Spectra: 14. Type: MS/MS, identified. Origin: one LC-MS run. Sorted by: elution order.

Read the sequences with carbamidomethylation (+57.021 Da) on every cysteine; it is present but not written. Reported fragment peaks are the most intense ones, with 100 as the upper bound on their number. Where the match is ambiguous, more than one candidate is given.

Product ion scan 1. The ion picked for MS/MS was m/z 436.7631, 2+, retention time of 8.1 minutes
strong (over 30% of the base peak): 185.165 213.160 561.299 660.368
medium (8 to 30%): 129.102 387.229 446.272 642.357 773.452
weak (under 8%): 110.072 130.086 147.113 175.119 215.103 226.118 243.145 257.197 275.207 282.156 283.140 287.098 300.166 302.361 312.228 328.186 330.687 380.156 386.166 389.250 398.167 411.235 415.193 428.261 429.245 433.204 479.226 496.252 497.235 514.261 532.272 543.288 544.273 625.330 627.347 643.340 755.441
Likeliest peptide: VLVDGNKK
Match confidence: confident
Mods: none | Precursor error: -1.2 ppm | Precursor neutral mass: 871.512 Da | Order not fixed by the main ion series: none
Fragment ions: 147.11 is y1, 275.21 is y2, 389.25 is y3, 446.27 is y4, 561.30 is y5, 660.37 is y6, 330.69 is y6^2, 773.45 is y7, 387.23 is y7^2, 213.16 is b2, 312.23 is b3, 129.10 is y1-H2O, 130.09 is y1-NH3, 257.20 is y2-H2O, 428.26 is y4-H2O, 429.25 is y4-NH3, 543.29 is y5-H2O, 544.27 is y5-NH3, 642.36 is y6-H2O, 643.34 is y6-NH3, 755.44 is y7-H2O, 185.17 is a2, 215.10 is int VD, 243.15 is int NK, 287.10 is int DGN, 300.17 is int GNK, 328.19 is int LVD, 386.17 is int VDGN, 415.19 is int DGNK

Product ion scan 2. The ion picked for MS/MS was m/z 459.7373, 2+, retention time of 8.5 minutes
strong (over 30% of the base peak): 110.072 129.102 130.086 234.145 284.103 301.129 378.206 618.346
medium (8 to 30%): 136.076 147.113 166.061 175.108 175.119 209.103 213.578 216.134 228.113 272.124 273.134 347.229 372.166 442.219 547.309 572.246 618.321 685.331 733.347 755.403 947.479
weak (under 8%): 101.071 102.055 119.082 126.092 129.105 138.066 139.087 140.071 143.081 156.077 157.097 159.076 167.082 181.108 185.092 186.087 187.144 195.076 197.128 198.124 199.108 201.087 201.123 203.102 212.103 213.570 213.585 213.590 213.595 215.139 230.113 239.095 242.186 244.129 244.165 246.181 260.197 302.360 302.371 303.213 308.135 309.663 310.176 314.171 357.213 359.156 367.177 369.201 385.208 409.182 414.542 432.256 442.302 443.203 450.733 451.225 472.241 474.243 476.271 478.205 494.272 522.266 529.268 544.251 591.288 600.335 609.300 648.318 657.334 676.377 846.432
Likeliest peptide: YHAAEISK
Match confidence: confident
Mods: none | Precursor error: -0.7 ppm | Precursor neutral mass: 917.460 Da | Order not fixed by the main ion series: none
Fragment ions: 147.11 is y1, 234.15 is y2, 347.23 is y3, 476.27 is y4, 547.31 is y5, 618.35 is y6, 755.40 is y7, 378.21 is y7^2, 301.13 is b2, 372.17 is b3, 443.20 is b4, 572.25 is b5, 685.33 is b6, 129.10 is y1-H2O, 130.09 is y1-NH3, 216.13 is y2-H2O, 600.34 is y6-H2O, 369.20 is y7-H2O^2, 273.13 is a2, 544.25 is a5, 657.33 is a6, 450.73 is precursor-H2O^2, 451.23 is precursor-NH3^2, 143.08 is int AA, 181.11 is int HA-CO, 201.09 is int AE, 201.12 is int IS, 209.10 is int HA, 272.12 is int AAE, 314.17 is int AEI, 385.21 is int AAEI, 409.18 is int HAAE, 102.06 is imm E, 110.07 is imm H, 136.08 is imm Y

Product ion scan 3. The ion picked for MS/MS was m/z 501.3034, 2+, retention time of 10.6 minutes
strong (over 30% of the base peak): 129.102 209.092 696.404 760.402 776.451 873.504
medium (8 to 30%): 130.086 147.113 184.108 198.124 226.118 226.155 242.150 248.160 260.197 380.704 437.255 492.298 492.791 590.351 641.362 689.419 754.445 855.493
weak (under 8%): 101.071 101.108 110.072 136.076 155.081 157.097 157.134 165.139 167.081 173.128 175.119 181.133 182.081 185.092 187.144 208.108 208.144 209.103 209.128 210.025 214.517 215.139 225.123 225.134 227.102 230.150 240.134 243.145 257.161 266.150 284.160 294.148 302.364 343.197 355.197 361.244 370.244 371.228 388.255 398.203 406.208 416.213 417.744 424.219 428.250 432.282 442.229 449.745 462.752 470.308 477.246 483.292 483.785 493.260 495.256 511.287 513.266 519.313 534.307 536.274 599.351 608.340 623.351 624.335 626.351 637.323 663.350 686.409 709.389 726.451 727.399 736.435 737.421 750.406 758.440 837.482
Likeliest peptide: KPSVASAITK
Match confidence: confident
Mods: none | Precursor error: +0.6 ppm | Precursor neutral mass: 1000.592 Da | Order not fixed by the main ion series: none
Fragment ions: 147.11 is y1, 248.16 is y2, 361.24 is y3, 432.28 is y4, 519.31 is y5, 590.35 is y6, 689.42 is y7, 776.45 is y8, 873.50 is y9, 437.26 is y9^2, 226.16 is b2, 483.29 is b5, 242.15 is b5^2, 641.36 is b7, 754.45 is b8, 855.49 is b9, 428.25 is b9^2, 129.10 is y1-H2O, 130.09 is y1-NH3, 230.15 is y2-H2O, 758.44 is y8-H2O, 208.14 is b2-H2O, 209.13 is b2-NH3, 623.35 is b7-H2O, 624.34 is b7-NH3, 736.44 is b8-H2O, 737.42 is b8-NH3, 837.48 is b9-H2O, 101.11 is a1, 726.45 is a8, 492.30 is precursor-H2O^2, 492.79 is precursor-NH3^2, 266.15 is int PSV-H2O, 284.16 is int PSV, 343.20 is int ASAI, 355.20 is int PSVA, 442.23 is int PSVAS, 513.27 is int PSVASA

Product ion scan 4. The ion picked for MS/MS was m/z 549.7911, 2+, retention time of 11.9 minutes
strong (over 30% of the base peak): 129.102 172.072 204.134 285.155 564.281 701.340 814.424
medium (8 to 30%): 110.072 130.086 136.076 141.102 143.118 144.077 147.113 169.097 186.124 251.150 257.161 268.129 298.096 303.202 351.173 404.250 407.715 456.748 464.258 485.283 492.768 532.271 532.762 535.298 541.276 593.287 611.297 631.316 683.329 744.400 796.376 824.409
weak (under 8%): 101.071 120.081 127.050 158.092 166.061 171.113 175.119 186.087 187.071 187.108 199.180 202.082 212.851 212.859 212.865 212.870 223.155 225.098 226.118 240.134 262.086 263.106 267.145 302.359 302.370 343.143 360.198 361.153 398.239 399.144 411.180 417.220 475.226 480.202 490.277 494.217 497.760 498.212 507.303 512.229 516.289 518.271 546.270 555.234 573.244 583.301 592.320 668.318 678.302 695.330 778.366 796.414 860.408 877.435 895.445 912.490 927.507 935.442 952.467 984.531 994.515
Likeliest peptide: NGIIHCTVGK
Match confidence: confident
Mods: only the fixed ones | Precursor error: +2.3 ppm | Protein's organism: Legionella pneumophila | Precursor neutral mass: 1097.568 Da | Order not fixed by the main ion series: none
Fragment ions: 147.11 is y1, 204.13 is y2, 303.20 is y3, 404.25 is y4, 564.28 is y5, 701.34 is y6, 351.17 is y6^2, 814.42 is y7, 407.72 is y7^2, 927.51 is y8, 464.26 is y8^2, 984.53 is y9, 492.77 is y9^2, 172.07 is b2, 285.16 is b3, 398.24 is b4, 535.30 is b5, 695.33 is b6, 796.38 is b7, 895.45 is b8, 952.47 is b9, 129.10 is y1-H2O, 130.09 is y1-NH3, 186.12 is y2-H2O, 187.11 is y2-NH3, 546.27 is y5-H2O, 683.33 is y6-H2O, 796.41 is y7-H2O, 267.15 is b3-H2O, 268.13 is b3-NH3, 518.27 is b5-NH3, 678.30 is b6-NH3, 778.37 is b7-H2O, 877.44 is b8-H2O, 935.44 is b9-NH3, 144.08 is a2, 257.16 is a3, 507.30 is a5, 541.28 is precursor-NH3^2, 143.12 is int GI-CO, 171.11 is int GI, 223.16 is int IH-CO, 251.15 is int IH, 262.09 is int CT, 298.10 is int HC, 343.14 is int CTV-H2O, 361.15 is int CTV, 399.14 is int HCT, 411.18 is int IHC, 498.21 is int HCTV, 512.23 is int IHCT, 110.07 is imm H

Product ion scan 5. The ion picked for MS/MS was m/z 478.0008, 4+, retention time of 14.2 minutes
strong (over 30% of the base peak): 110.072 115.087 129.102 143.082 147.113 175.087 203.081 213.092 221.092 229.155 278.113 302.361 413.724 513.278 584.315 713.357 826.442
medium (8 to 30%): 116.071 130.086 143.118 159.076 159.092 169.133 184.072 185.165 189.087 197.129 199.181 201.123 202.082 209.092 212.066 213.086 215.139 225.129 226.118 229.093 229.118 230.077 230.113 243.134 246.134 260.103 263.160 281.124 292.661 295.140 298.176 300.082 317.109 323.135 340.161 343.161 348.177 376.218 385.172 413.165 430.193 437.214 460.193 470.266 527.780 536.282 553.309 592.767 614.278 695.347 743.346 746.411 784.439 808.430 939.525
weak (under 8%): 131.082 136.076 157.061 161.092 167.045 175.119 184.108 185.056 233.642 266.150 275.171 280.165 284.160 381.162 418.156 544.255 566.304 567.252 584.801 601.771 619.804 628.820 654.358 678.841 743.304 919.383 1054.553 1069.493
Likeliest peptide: NNKPVTSNDLIEAHTQK
Match confidence: confident
Mods: none | Precursor error: +2.1 ppm | Protein's organism: Legionella pneumophila | Precursor neutral mass: 1907.974 Da | Order not fixed by the main ion series: K3-V5
Fragment ions: 147.11 is y1, 275.17 is y2, 376.22 is y3, 513.28 is y4, 584.32 is y5, 292.66 is y5^2, 713.36 is y6, 826.44 is y7, 413.72 is y7^2, 939.53 is y8, 470.27 is y8^2, 1054.55 is y9, 527.78 is y9^2, 584.80 is y10^2, 678.84 is y12^2, 229.09 is b2, 553.31 is b5, 654.36 is b6, 129.10 is y1-H2O, 130.09 is y1-NH3, 566.30 is y5-H2O, 695.35 is y6-H2O, 348.18 is y6-H2O^2, 808.43 is y7-H2O, 619.80 is y11-NH3^2, 212.07 is b2-NH3, 340.16 is b3-NH3, 437.21 is b4-NH3, 536.28 is b5-NH3, 280.17 is int PVT-H2O, 298.18 is int PVT, 317.11 is int SND, 343.16 is int NDL, 418.16 is int TSND, 430.19 is int SNDL, 614.28 is int PVTSND, 110.07 is imm H

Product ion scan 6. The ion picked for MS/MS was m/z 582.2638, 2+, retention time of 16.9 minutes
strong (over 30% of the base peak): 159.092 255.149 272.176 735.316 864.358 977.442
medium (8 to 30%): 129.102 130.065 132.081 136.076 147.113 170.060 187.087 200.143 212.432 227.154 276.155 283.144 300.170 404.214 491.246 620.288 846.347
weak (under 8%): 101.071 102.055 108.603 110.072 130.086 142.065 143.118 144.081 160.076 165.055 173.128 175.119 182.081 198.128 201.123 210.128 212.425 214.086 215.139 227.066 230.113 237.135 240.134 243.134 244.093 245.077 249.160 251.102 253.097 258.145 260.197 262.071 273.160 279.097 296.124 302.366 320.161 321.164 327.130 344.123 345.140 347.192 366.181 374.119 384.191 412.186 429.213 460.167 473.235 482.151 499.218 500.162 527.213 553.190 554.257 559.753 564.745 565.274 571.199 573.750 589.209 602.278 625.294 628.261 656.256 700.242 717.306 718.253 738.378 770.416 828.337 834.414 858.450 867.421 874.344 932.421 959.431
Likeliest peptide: WLEDESGAEK
Match confidence: confident
Mods: none | Precursor error: -1.0 ppm | Protein's organism: Legionella pneumophila | Precursor neutral mass: 1162.513 Da | Order not fixed by the main ion series: none
Fragment ions: 147.11 is y1, 276.16 is y2, 347.19 is y3, 404.21 is y4, 491.25 is y5, 620.29 is y6, 735.32 is y7, 864.36 is y8, 977.44 is y9, 300.17 is b2, 429.21 is b3, 129.10 is y1-H2O, 130.09 is y1-NH3, 258.15 is y2-H2O, 473.24 is y5-H2O, 602.28 is y6-H2O, 717.31 is y7-H2O, 846.35 is y8-H2O, 959.43 is y9-H2O, 272.18 is a2, 573.75 is precursor-NH3^2, 215.14 is int LE-CO, 227.07 is int ED-H2O, 243.13 is int LE, 245.08 is int ED, 345.14 is int ESGA, 374.12 is int EDE, 102.06 is imm E, 159.09 is imm W

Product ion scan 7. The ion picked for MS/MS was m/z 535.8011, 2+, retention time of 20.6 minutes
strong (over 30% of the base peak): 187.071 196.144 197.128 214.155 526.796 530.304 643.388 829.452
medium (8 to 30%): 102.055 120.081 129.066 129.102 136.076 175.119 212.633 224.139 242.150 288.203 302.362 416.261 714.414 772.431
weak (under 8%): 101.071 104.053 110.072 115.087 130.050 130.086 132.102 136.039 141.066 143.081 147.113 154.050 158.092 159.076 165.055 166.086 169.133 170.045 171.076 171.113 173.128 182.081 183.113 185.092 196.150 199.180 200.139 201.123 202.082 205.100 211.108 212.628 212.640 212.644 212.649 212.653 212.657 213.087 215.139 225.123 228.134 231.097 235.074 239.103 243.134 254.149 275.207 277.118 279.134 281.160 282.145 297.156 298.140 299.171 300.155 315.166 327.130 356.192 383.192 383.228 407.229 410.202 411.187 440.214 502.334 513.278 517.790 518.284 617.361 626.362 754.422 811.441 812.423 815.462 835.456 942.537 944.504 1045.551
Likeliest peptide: QIGELNQIR
Match confidence: confident
Mods: none | Precursor error: -0.3 ppm | Precursor neutral mass: 1069.588 Da | Order not fixed by the main ion series: none
Fragment ions: 175.12 is y1, 288.20 is y2, 416.26 is y3, 530.30 is y4, 643.39 is y5, 772.43 is y6, 829.45 is y7, 942.54 is y8, 242.15 is b2, 299.17 is b3, 158.09 is y1-NH3, 513.28 is y4-NH3, 626.36 is y5-NH3, 754.42 is y6-H2O, 811.44 is y7-H2O, 812.42 is y7-NH3, 224.14 is b2-H2O, 225.12 is b2-NH3, 281.16 is b3-H2O, 282.15 is b3-NH3, 410.20 is b4-H2O, 411.19 is b4-NH3, 101.07 is a1, 214.16 is a2, 526.80 is precursor-H2O^2, 159.08 is int GE-CO, 171.11 is int IG, 187.07 is int GE, 215.14 is int EL-CO, 243.13 is int EL, 300.16 is int IGE, 356.19 is int LNQ, 102.06 is imm E
Probably co-isolated: LNSLMTETPDNIKK/3 at m/z 535.28, with 147.11 is y1, 228.13 is b2, 275.21 is y2, 315.17 is b3, 502.33 is y4, 617.36 is y5, 714.41 is y6, 815.46 is y7, 944.50 is y8, 1045.55 is y9

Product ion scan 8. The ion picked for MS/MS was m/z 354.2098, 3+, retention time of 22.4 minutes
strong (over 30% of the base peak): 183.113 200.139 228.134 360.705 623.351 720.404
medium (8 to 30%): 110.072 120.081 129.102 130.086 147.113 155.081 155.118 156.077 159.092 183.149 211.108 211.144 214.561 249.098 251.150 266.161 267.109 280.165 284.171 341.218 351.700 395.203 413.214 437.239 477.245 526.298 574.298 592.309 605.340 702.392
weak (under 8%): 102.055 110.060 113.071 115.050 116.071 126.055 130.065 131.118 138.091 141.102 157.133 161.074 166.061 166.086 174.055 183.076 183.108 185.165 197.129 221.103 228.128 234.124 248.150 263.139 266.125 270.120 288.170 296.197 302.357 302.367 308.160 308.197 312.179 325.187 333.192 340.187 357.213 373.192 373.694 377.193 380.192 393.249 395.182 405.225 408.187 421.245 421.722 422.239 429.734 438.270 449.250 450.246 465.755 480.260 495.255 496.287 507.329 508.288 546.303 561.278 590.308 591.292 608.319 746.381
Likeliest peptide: INLPPLEHK
Match confidence: confident
Mods: none | Precursor error: -0.1 ppm | Precursor neutral mass: 1059.608 Da | Order not fixed by the main ion series: I1-N2
Fragment ions: 147.11 is y1, 284.17 is y2, 413.21 is y3, 526.30 is y4, 623.35 is y5, 312.18 is y5^2, 720.40 is y6, 360.71 is y6^2, 228.13 is b2, 341.22 is b3, 438.27 is b4, 129.10 is y1-H2O, 130.09 is y1-NH3, 266.16 is y2-H2O, 395.20 is y3-H2O, 508.29 is y4-H2O, 605.34 is y5-H2O, 702.39 is y6-H2O, 351.70 is y6-H2O^2, 465.76 is y8-NH3^2, 211.11 is b2-NH3, 421.25 is b4-NH3, 200.14 is a2, 183.15 is int LP-CO, 211.14 is int LP, 249.10 is int EH-H2O, 267.11 is int EH, 308.20 is int LPP, 325.19 is int NLP, 340.19 is int PLE, 380.19 is int LEH, 422.24 is int NLPP, 437.24 is int PPLE, 477.25 is int PLEH, 574.30 is int PPLEH, 102.06 is imm E, 110.07 is imm H

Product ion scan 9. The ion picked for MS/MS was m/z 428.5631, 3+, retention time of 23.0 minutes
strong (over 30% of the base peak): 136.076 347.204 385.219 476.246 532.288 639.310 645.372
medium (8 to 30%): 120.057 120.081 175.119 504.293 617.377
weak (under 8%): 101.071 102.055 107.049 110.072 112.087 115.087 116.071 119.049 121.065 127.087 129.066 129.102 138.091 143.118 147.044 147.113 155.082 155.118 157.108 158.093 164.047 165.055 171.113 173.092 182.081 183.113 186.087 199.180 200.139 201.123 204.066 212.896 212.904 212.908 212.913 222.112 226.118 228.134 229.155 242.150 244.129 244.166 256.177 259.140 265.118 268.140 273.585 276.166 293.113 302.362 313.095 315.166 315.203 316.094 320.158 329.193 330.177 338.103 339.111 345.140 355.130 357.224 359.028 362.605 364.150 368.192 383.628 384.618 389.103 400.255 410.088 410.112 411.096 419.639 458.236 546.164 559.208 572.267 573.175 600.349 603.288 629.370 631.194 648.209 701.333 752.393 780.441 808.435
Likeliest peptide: RVEFIYEATR
Match confidence: confident
Mods: none | Precursor error: +0.4 ppm | Protein's organism: Legionella pneumophila | Precursor neutral mass: 1282.667 Da | Order not fixed by the main ion series: R1-V2
Fragment ions: 175.12 is y1, 276.17 is y2, 347.20 is y3, 476.25 is y4, 639.31 is y5, 320.16 is y5^2, 752.39 is y6, 256.18 is b2, 385.22 is b3, 532.29 is b4, 645.37 is b5, 808.44 is b6, 157.11 is y1-H2O, 158.09 is y1-NH3, 259.14 is y2-NH3, 329.19 is y3-H2O, 330.18 is y3-NH3, 458.24 is y4-H2O, 120.08 is b2-NH3^2, 368.19 is b3-NH3, 357.22 is a3, 504.29 is a4, 617.38 is a5, 780.44 is a6, 155.08 is int AT-H2O, 173.09 is int AT, 265.12 is int YE-CO, 293.11 is int YE, 364.15 is int YEA, 102.06 is imm E, 112.09 is imm R-NH3, 136.08 is imm Y

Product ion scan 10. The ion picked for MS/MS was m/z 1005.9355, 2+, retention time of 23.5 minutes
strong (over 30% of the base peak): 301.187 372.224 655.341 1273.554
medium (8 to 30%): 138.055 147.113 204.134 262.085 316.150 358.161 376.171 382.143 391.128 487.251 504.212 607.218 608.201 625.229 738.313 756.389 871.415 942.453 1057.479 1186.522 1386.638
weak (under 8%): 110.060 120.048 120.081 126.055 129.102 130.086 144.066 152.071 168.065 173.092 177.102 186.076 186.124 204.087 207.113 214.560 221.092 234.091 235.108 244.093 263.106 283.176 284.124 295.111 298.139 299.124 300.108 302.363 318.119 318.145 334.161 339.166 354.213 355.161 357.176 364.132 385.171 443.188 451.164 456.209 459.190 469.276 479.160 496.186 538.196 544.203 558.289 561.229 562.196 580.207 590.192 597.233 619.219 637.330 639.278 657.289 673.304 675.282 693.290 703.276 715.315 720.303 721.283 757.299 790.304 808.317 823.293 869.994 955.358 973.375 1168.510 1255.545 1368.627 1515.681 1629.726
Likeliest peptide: SFM[Oxidation]NELSEDADTPADAPGK
Match confidence: confident
Mods: oxidation on M3 | Precursor error: +2.0 ppm | Precursor neutral mass: 2009.856 Da | Order not fixed by the main ion series: S1-F2
Fragment ions: 147.11 is y1, 204.13 is y2, 301.19 is y3, 372.22 is y4, 487.25 is y5, 558.29 is y6, 655.34 is y7, 756.39 is y8, 871.42 is y9, 942.45 is y10, 1057.48 is y11, 1186.52 is y12, 1273.55 is y13, 1386.64 is y14, 1515.68 is y15, 1629.73 is y16, 235.11 is b2, 382.14 is b3, 496.19 is b4, 625.23 is b5, 738.31 is b6, 129.10 is y1-H2O, 130.09 is y1-NH3, 186.12 is y2-H2O, 283.18 is y3-H2O, 354.21 is y4-H2O, 637.33 is y7-H2O, 1168.51 is y12-H2O, 1255.55 is y13-H2O, 1368.63 is y14-H2O, 318.15 is b3-CH4SO, 364.13 is b3-H2O, 479.16 is b4-NH3, 561.23 is b5-CH4SO, 607.22 is b5-H2O, 608.20 is b5-NH3, 720.30 is b6-H2O, 721.28 is b6-NH3, 808.32 is b7-NH3, 207.11 is a2, 597.23 is a5, 234.09 is int M[Oxidation]N-CO, 244.09 is int NE, 262.09 is int M[Oxidation]N, 284.12 is int PAD, 295.11 is int FM[Oxidation], 339.17 is int NEL-H2O, 355.16 is int PADA, 357.18 is int NEL, 385.17 is int ADTP, 391.13 is int M[Oxidation]NE, 504.21 is int M[Oxidation]NEL, 538.20 is int FM[Oxidation]NE, 120.08 is imm F

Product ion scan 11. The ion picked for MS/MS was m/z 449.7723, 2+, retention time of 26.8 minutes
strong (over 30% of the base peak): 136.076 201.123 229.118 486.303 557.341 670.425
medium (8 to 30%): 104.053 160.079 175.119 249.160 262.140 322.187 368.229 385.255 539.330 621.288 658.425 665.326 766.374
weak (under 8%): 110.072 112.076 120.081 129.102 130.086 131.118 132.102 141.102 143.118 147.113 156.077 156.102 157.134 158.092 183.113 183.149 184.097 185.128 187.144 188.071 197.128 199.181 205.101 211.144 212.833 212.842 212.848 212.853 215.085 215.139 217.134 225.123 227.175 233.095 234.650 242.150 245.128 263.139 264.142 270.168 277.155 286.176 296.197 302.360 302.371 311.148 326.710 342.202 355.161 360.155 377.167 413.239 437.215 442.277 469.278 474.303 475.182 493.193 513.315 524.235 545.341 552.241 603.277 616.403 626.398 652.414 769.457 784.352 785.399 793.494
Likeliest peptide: DLIATPIR
Match confidence: confident
Mods: none | Precursor error: +1.9 ppm | Precursor neutral mass: 897.530 Da | Order not fixed by the main ion series: D1-L2, P6-I7
Fragment ions: 175.12 is y1, 385.26 is y3, 486.30 is y4, 557.34 is y5, 670.43 is y6, 229.12 is b2, 342.20 is b3, 413.24 is b4, 158.09 is y1-NH3, 368.23 is y3-NH3, 469.28 is y4-NH3, 234.65 is y4-H2O^2, 539.33 is y5-H2O, 270.17 is y5-H2O^2, 652.41 is y6-H2O, 326.71 is y6-H2O^2, 201.12 is a2, 157.13 is int IA-CO, 183.15 is int PI-CO, 185.13 is int IA, 199.18 is int LI-CO, 211.14 is int PI, 227.18 is int LI, 286.18 is int IAT

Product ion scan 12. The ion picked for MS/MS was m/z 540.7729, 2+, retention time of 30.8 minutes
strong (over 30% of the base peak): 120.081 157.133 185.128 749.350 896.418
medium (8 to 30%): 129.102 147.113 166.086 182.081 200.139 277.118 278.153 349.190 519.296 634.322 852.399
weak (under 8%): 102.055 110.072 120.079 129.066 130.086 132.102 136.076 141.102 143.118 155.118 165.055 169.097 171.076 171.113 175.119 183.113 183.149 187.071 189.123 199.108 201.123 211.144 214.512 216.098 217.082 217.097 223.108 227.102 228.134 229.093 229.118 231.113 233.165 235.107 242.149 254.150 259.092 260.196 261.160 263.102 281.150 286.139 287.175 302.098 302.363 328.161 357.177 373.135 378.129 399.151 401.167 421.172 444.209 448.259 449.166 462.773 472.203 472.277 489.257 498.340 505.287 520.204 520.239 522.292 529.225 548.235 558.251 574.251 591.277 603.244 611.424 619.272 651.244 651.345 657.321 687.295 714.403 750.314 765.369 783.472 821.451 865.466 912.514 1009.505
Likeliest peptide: ALFDDAVAMK
Match confidence: confident
Mods: none | Precursor error: -0.8 ppm | Precursor neutral mass: 1079.531 Da | Order not fixed by the main ion series: none
Fragment ions: 147.11 is y1, 278.15 is y2, 349.19 is y3, 448.26 is y4, 519.30 is y5, 634.32 is y6, 749.35 is y7, 896.42 is y8, 1009.51 is y9, 185.13 is b2, 129.10 is y1-H2O, 130.09 is y1-NH3, 157.13 is a2, 143.12 is int AV-CO, 171.11 is int AV, 187.07 is int DA, 233.17 is int LF-CO, 235.11 is int FD-CO, 242.15 is int AVA, 261.16 is int LF, 263.10 is int FD, 286.14 is int DAV, 302.10 is int DDA, 357.18 is int DAVA, 378.13 is int FDD, 401.17 is int DDAV, 449.17 is int FDDA, 120.08 is imm F

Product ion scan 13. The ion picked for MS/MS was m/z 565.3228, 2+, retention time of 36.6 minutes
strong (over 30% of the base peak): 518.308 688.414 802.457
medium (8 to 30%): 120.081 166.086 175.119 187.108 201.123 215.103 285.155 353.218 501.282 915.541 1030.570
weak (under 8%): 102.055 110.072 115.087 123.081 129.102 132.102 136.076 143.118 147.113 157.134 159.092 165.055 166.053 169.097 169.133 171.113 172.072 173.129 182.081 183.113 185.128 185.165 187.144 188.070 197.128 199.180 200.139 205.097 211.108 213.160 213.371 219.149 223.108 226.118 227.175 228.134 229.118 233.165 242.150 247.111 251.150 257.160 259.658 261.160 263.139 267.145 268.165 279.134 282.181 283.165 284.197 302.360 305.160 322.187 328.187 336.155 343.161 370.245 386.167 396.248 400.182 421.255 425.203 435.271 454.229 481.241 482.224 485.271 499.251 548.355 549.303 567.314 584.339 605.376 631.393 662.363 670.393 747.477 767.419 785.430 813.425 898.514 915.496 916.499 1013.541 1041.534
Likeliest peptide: VDINGIPVFR
Match confidence: confident
Mods: none | Precursor error: +1.7 ppm | Precursor neutral mass: 1128.631 Da | Order not fixed by the main ion series: none
Fragment ions: 175.12 is y1, 322.19 is y2, 421.26 is y3, 518.31 is y4, 631.39 is y5, 688.41 is y6, 802.46 is y7, 915.54 is y8, 1030.57 is y9, 215.10 is b2, 328.19 is b3, 499.25 is b5, 305.16 is y2-NH3, 501.28 is y4-NH3, 785.43 is y7-NH3, 898.51 is y8-NH3, 1013.54 is y9-NH3, 425.20 is b4-NH3, 481.24 is b5-H2O, 482.22 is b5-NH3, 187.11 is a2, 143.12 is int GI-CO, 169.13 is int PV-CO, 171.11 is int GI, 172.07 is int NG, 197.13 is int PV, 200.14 is int IN-CO, 201.12 is int DI-CO, 228.13 is int IN, 229.12 is int DI, 268.17 is int GIP, 285.16 is int ING, 343.16 is int DIN, 400.18 is int DING, 120.08 is imm F

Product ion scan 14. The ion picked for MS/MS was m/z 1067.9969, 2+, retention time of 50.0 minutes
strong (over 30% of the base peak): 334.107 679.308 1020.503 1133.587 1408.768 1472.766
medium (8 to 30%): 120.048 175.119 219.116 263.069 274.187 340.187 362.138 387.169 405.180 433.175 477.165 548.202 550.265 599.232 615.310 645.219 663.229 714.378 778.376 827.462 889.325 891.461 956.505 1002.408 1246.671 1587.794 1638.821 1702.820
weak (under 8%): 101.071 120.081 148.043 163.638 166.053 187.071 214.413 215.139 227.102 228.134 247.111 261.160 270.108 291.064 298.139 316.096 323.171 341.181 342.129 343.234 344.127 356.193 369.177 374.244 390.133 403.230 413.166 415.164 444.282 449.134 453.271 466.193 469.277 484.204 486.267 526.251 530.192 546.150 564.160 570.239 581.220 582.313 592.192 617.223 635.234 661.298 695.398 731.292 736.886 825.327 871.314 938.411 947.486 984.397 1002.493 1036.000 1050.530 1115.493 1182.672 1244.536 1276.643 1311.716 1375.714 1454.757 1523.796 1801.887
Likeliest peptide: ADM[Oxidation]VDDPELLELVEM[Oxidation]EVR
Match confidence: confident
Mods: oxidation on M3 and oxidation on M15 | Precursor error: -0.8 ppm | Protein's organism: Legionella pneumophila | Precursor neutral mass: 2133.979 Da | Order not fixed by the main ion series: A1-D2
Fragment ions: 175.12 is y1, 274.19 is y2, 403.23 is y3, 550.27 is y4, 679.31 is y5, 778.38 is y6, 891.46 is y7, 1020.50 is y8, 1133.59 is y9, 1246.67 is y10, 1375.71 is y11, 1472.77 is y12, 736.89 is y12^2, 1587.79 is y13, 1702.82 is y14, 1801.89 is y15, 187.07 is b2, 334.11 is b3, 433.18 is b4, 548.20 is b5, 663.23 is b6, 889.33 is b8, 1002.41 is b9, 1115.49 is b10, 1244.54 is b11, 486.27 is y4-CH4SO, 615.31 is y5-CH4SO, 661.30 is y5-H2O, 714.38 is y6-CH4SO, 827.46 is y7-CH4SO, 956.51 is y8-CH4SO, 1002.49 is y8-H2O, 1182.67 is y10-CH4SO, 1311.72 is y11-CH4SO, 1408.77 is y12-CH4SO, 1454.76 is y12-H2O, 1523.80 is y13-CH4SO, 1638.82 is y14-CH4SO, 270.11 is b3-CH4SO, 316.10 is b3-H2O, 369.18 is b4-CH4SO, 415.16 is b4-H2O, 484.20 is b5-CH4SO, 530.19 is b5-H2O, 599.23 is b6-CH4SO, 645.22 is b6-H2O, 825.33 is b8-CH4SO, 871.31 is b8-H2O, 938.41 is b9-CH4SO, 984.40 is b9-H2O, 405.18 is a4, 635.23 is a6, 1036.00 is precursor-CH4SO^2, 219.12 is int M[Oxidation]V-CO, 227.10 is int PE, 247.11 is int M[Oxidation]V, 263.07 is int DM[Oxidation], 340.19 is int PEL, 342.13 is int DPE, 362.14 is int DM[Oxidation]V, 453.27 is int PELL, 477.17 is int DM[Oxidation]VD, 582.31 is int PELLE, 695.40 is int PELLEL

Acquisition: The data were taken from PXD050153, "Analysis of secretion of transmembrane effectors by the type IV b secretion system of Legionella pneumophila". In terms of species, the sample is from Legionella pneumophila. The study asks how transmembrane-domain effectors of Legionella pneumophila are secreted by the type IVb (Dot/Icm) secretion system. Bacterial crude membranes were separated on a sucrose density gradient into 12 fractions, and fractions were analysed by in-gel digestion and LC-MS/MS to profile effector localisation. Some inner membrane samples were urea-extracted before analysis. The proteins were cleaved with trypsin. Acquisition details: instrument Q Exactive, fragmentation HCD.